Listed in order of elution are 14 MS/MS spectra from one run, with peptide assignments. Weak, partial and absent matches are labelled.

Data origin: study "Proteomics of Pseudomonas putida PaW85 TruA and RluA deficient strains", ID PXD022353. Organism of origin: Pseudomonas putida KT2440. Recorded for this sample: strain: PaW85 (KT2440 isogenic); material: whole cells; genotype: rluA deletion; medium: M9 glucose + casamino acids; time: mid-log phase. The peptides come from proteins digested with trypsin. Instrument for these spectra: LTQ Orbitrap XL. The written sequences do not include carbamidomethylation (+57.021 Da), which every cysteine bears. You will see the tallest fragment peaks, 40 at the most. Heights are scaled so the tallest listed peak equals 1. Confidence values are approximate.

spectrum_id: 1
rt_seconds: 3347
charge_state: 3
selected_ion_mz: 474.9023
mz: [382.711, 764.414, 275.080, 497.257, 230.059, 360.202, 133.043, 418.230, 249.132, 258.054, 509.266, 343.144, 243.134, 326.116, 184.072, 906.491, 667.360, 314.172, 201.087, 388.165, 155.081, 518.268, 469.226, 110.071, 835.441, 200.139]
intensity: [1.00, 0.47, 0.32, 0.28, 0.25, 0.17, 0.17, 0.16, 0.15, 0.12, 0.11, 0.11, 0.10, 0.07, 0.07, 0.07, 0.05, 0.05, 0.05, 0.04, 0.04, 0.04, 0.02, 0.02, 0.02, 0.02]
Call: CNIEAAPGIHGQR (prob. 99%)
Chemical formula: C58H95N21O19S
Error: +1.2 ppm
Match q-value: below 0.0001
Taxon: Pseudomonas putida
Residues whose order the peaks leave open: C1-N2, G8-I9, G11-R13
Assigned peaks: y7 2+ 382.711, y7 764.414, b2 275.080, y4 497.257, y3 360.202, a1 133.043, y8 2+ 418.230, y4 2+ 249.132, b2-NH3 258.054, y10-H2O 2+ 509.266, IE internal 243.134, y9 906.491, y6 667.360, IEA internal 314.172, EA internal 201.087, b3 388.165, PG internal 155.081, y10 2+ 518.268, prec-NH3 3+ 469.226, imm(H) 110.071

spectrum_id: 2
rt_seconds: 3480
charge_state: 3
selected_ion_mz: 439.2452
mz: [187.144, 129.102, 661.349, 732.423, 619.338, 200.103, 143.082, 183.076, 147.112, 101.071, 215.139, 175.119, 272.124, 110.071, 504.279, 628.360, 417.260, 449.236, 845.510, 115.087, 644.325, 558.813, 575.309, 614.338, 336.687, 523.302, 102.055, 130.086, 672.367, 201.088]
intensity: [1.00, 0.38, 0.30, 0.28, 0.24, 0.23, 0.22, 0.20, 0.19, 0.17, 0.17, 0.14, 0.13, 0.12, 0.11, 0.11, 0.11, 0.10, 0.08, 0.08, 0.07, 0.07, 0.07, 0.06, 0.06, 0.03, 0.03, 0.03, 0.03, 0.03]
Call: AQAAEIIEQSKK (prob. 99%)
Chemical formula: C56H98N16O20
Error: -0.4 ppm
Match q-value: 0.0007
Taxon: Pseudomonas putida
Residues whose order the peaks leave open: A1-Q2, A4-E5, E8-K11
Assigned peaks: y1-H2O 129.102, y6 732.423, y5 619.338, b2 200.103, b2-NH3 183.076, y1 147.112, imm(Q) 101.071, AAE internal 272.124, y7 845.510, y10 2+ 558.813, y11-NH3 2+ 614.338, y9 2+ 523.302, imm(E) 102.055, y1-NH3 130.086

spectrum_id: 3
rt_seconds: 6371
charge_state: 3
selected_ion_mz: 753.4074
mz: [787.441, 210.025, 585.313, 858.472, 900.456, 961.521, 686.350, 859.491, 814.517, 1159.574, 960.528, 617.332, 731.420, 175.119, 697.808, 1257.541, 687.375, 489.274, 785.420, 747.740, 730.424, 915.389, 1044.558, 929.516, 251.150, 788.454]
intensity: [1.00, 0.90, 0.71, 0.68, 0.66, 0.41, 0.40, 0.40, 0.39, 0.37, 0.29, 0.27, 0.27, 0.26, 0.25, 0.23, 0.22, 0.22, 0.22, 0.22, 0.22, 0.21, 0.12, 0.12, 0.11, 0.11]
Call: LSSGLKINSAKDDAAGLQISNR (prob. 90%)
Chemical formula: C94H164N30O34
Error: -1.0 ppm
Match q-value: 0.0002
Taxon: Pseudomonas putida
Residues whose order the peaks leave open: L1-K11, I19-N21
Assigned peaks: y7 787.441, y8 858.472, y11 1159.574, y5 617.332, y1 175.119, y4 489.274, prec-NH3 3+ 747.740, y6 730.424, y10 1044.558, y9 929.516

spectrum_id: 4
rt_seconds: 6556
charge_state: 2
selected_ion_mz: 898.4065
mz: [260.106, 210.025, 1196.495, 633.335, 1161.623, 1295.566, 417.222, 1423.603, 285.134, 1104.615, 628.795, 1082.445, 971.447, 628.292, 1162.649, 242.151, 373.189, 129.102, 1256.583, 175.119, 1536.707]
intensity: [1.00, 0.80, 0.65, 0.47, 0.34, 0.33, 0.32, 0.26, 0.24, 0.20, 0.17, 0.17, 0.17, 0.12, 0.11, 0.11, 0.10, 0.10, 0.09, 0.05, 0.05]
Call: MQIQVNSSNDFDGNAR (prob. 90%)
Chemical formula: C72H114N24O28S
Error: +1.6 ppm
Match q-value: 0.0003
Taxon: Pseudomonas putida
Residues whose order the peaks leave open: M1-Q2, S7-D12, G13-A15
Assigned peaks: b2 260.106, y11 1196.495, y12 1295.566, y4 417.222, y13 1423.603, y10 1082.445, QI internal 242.151, b3 373.189, y1 175.119, y14 1536.707

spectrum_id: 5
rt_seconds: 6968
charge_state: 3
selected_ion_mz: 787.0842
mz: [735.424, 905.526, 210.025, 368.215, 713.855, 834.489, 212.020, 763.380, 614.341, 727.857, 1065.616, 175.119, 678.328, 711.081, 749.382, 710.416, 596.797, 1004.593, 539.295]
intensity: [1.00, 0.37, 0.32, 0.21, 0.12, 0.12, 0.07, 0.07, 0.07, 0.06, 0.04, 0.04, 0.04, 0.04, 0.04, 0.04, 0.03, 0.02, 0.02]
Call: KVADTVKYDGDYVAVPVNIHR (prob. 90%)
Chemical formula: C106H167N29O32
Error: -1.0 ppm
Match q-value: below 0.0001
Taxon: Pseudomonas putida
Residues whose order the peaks leave open: K1-V6, K7-Y8, D9-D11, P16-V17, N18-H20
Assigned peaks: y6 735.424, b8 905.526, y6 2+ 368.215, y7 834.489, b14 2+ 763.380, b6 614.341, b13 2+ 727.857, y1 175.119, b12 2+ 678.328, b11 2+ 596.797, y9 1004.593, y4 539.295

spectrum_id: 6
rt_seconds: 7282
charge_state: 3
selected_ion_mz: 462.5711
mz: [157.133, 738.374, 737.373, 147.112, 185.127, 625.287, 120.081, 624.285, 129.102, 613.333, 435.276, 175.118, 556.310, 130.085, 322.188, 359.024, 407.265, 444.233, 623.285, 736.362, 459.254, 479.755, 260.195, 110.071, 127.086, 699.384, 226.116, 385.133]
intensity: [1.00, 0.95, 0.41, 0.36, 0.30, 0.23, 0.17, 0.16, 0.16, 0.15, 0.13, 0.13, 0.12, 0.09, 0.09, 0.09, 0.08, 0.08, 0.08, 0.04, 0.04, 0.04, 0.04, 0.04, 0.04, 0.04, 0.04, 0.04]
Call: QPAMAVDTHIFR (prob. 90%)
Chemical formula: C61H96N18O17S
Error: -0.5 ppm
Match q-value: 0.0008
Taxon: Pseudomonas putida
Residues whose order the peaks leave open: Q1-P2, A3-M4, V6-H9
Assigned peaks: imm(F) 120.081, y3 435.276, y1 175.118, y2 322.188, y7 2+ 444.233, y8 2+ 479.755, imm(H) 110.071, b2 226.116

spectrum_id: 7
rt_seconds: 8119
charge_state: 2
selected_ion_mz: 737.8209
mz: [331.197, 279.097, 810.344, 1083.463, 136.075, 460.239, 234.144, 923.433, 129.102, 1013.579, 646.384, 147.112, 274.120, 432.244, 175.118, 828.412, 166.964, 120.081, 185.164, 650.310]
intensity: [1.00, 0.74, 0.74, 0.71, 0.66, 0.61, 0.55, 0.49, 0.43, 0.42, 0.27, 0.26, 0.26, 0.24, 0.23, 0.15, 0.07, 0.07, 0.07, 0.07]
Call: YDICICSMTPSK (prob. 85%); or YDLCICSMTPSK (prob. 15%)
The I/L forms fit the peaks equally well.
Chemical formula: C61H99N15O21S3
Error: -2.0 ppm
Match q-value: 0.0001
Taxon: Pseudomonas putida
Residues whose order the peaks leave open: Y1-D2, S7-M8
Assigned peaks under the best match: y3 331.197, b2 279.097, y7 810.344, y9 1083.463, imm(Y) 136.075, y2 234.144, y8 923.433, y1-H2O 129.102, y1 147.112, IC internal 274.120, y4 432.244, y6 650.310

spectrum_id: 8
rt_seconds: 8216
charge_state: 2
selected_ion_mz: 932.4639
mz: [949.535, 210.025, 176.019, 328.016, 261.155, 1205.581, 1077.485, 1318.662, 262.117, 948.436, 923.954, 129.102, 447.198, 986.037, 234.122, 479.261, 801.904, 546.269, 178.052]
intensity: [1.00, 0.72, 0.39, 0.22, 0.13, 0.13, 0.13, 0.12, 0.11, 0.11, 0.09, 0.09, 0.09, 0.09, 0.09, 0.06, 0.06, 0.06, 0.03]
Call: NFGQVLKEGPAEDFANK (prob. 99%)
Chemical formula: C83H126N22O27
Error: -1.6 ppm
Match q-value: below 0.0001
Taxon: Pseudomonas putida
Residues whose order the peaks leave open: N1-F2, G3-Q4, G9-D13, F14-A15, N16-K17
Assigned peaks: y2 261.155, y11 1205.581, y10 1077.485, y12 1318.662, b2 262.117, y9 948.436, prec-NH3 2+ 923.954, y1-H2O 129.102, b4 447.198, a2 234.122, y4 479.261, y15 2+ 801.904, b5 546.269

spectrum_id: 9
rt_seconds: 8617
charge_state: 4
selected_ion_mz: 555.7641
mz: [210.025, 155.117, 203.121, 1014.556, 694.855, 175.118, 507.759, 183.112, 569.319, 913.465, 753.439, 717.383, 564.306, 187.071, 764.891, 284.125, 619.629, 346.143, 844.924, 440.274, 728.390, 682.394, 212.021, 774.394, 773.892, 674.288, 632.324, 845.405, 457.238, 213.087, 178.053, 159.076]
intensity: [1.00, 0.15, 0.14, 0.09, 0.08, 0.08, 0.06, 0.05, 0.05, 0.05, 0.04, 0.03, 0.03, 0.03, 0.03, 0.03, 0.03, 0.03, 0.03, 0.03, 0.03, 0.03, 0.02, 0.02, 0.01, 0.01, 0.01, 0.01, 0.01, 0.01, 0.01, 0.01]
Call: VMDPACGTGGFLTCAIEHKR (prob. 99%)
Chemical formula: C93H150N28O29S3
Error: -0.6 ppm
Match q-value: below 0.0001
Taxon: Pseudomonas putida
Residues whose order the peaks leave open: V1-D3, P4-C6, G7-T8, G9-F11, H18-K19
Assigned peaks: a2 203.121, y12 2+ 694.855, y1 175.118, y8 2+ 507.759, y4 569.319, y7 913.465, y6 753.439, y9 2+ 564.306, y14-H2O 2+ 764.891, DPA internal 284.125, b3 346.143, y3 440.274, y5 682.394, y14 2+ 13C 774.394, y14 2+ 773.892, y15-NH3 2+ 845.405, y7 2+ 457.238

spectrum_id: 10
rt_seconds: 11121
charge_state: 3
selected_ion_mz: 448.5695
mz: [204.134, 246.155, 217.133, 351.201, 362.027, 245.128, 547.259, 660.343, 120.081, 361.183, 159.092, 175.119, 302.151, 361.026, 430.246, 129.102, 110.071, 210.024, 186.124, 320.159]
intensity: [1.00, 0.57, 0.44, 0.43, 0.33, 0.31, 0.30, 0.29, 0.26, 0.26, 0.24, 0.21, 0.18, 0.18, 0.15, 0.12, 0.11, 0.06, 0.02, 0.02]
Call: LGADDLVIWDAR (prob. 90%)
Chemical formula: C60H94N16O19
Error: -1.1 ppm
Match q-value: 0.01
Taxon: Pseudomonas putida
Residues whose order the peaks leave open: L1-V7
Assigned peaks: y2 246.155, y4 547.259, y5 660.343, y3 361.183, imm(W) 159.092, y1 175.119

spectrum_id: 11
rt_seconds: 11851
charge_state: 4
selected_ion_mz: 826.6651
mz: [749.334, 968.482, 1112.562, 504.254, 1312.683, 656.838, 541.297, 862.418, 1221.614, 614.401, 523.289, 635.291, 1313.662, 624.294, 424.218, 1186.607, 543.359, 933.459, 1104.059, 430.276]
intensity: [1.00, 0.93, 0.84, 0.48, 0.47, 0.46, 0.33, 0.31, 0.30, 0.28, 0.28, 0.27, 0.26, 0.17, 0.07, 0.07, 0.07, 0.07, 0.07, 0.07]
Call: ELGSFVLTHENIRVPETTAEFAINMSNQR (prob. 60%); or another sequence or form (prob. 40%)
Assigned peaks: y6 749.334, b20 2+ 1112.562, y4 504.254, y7 862.418, b22 2+ 1221.614, y5 635.291, y8 933.459, b20-NH3 2+ 1104.059
Looks chimeric with: SGVPTVPGSDGPLPEDEEVALAIAR, 3+, precursor 826.09. Ions: y4 430.276, b6 541.297, y5 543.359, y6 614.401

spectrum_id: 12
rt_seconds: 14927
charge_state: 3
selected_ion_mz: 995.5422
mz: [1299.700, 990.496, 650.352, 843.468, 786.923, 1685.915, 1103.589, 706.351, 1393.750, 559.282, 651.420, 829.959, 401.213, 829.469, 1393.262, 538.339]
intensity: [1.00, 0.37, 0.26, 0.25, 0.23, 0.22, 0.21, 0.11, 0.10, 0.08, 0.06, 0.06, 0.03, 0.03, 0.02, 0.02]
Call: AKGPALLFEKPTGFDIPVLGNLFGTPER (prob. 90%)
Chemical formula: C140H218N34O38
Error: -4.1 ppm
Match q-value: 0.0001
Taxon: Pseudomonas putida
Residues whose order the peaks leave open: A1-K2, G3-L6, F8-D15, P17-V18, G20-L22, G24-T25, P26-R28
Assigned peaks: y12 1299.700, y9 990.496, y12 2+ 650.352, b16 2+ 843.468, b15 2+ 786.923, b16 1685.915, y10 1103.589, y6 706.351, y5 559.282, b7 651.420, y3 401.213, y26 2+ 1393.262, b6 538.339

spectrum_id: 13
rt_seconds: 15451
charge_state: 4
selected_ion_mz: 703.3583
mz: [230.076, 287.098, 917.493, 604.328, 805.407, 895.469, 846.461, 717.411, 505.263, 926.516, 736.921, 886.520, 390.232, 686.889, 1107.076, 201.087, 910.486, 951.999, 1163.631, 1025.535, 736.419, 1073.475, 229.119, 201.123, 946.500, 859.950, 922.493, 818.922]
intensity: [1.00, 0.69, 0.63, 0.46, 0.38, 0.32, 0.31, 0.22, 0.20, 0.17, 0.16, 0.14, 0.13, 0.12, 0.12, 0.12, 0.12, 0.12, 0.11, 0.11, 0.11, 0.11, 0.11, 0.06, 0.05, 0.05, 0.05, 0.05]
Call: NDGLPTYFLANVVDDHLMGITHVLR (prob. 90%)
Chemical formula: C126H196N34O37S
Error: -6.4 ppm
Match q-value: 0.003
Taxon: Pseudomonas putida
Residues whose order the peaks leave open: N1-D2, L4-T6, F8-L9, N11-L17, M18-R25
Assigned peaks: b2 230.076, b3 287.098, y16 2+ 895.469, y8 926.516, y19 2+ 1107.076, y18 2+ 1025.535, y15 2+ 859.950

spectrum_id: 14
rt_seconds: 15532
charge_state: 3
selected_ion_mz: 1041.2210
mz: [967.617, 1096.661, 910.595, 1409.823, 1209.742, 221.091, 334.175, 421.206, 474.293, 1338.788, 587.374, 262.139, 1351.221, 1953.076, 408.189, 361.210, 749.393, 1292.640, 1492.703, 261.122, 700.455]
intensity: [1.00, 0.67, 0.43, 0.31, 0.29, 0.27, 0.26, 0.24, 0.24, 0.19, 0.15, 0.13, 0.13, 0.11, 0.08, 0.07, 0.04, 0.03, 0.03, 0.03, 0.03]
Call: GYLSPYFVNKPDTMVAELEGPLLLLVDK (prob. 99%)
Chemical formula: C146H229N31O42S
Error: -1.5 ppm
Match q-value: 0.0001
Taxon: Pseudomonas putida
Residues whose order the peaks leave open: G1-Y2, P5-K10, P11-V15, P21-L22, D27-K28
Assigned peaks: y9 967.617, y10 1096.661, y8 910.595, y13 1409.823, y11 1209.742, b2 221.091, b3 334.175, b4 421.206, y4 474.293, y12 1338.788, y5 587.374, y2 262.139, y24 2+ 1351.221, y18 1953.076, PYF internal 408.189, y3 361.210, PYFVNK internal 749.393, PY internal 261.122, y6 700.455